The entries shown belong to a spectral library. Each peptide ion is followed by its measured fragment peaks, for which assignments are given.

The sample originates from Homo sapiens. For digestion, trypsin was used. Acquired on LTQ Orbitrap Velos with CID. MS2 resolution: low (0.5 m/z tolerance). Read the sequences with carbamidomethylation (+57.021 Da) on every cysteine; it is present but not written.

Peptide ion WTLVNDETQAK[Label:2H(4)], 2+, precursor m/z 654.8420
253.00 <16>
270.14 <13> (b2-H2O)
271.13 <10>
288.16 <13> (b2)
383.21 <29> (b3-H2O)
384.21 <10> (b3-H2O+i)
451.28 <10> (y4)
472.33 <10> (a4)
500.24 <13> (b4)
580.25 <20> (y5)
581.31 <13>
614.03 <10>
615.36 <9>
619.65 <46>
620.31 <13>
623.99 <10>
624.75 <15>
628.42 <9>
694.46 <14>
695.35 <28> (y6)
696.33 <9> (y6+i)
698.61 <23>
699.53 <21>
722.80 <16>
723.63 <22>
762.28 <18>
791.37 <18> (y7-H2O)
792.35 <12>
802.11 <9>
808.27 <16>
809.35 <100> (y7)
810.35 <49> (y7+i)
890.39 <16> (y8-H2O)
891.33 <9> (y8-H2O+i)
907.47 <10>
908.40 <53> (y8)
909.37 <31> (y8+i)
1021.42 <67> (y9)
1022.42 <38> (y9+i)
1123.49 <11>
P(correct): 99%